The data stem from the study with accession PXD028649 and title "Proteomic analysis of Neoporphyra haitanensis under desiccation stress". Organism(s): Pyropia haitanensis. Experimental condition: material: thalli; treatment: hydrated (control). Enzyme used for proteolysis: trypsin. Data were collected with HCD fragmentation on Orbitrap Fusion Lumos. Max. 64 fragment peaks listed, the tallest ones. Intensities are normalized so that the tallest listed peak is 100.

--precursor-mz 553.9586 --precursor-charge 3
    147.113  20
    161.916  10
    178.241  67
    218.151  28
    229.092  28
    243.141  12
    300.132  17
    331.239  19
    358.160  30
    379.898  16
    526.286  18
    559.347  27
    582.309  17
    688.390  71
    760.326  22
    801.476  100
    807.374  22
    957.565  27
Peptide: NNATSSQGVLEDILAK (prob. 0.99)
Modifications: none
Elemental formula: C69H118N20O27
Cleavages seen: 10 of 15
Source protein: Uncharacterized protein (I4F81_004686, A0ACC3BW14)
Location: 113-128
Measured neutral mass: 1658.854 Da
Fragment assignments:
y1 147.113
y2 218.151
b2 229.092
b3 300.132
y3 331.239
int. LED 358.160
y5 559.347
y6 688.390
b8 760.326
y7 801.476
y9 957.565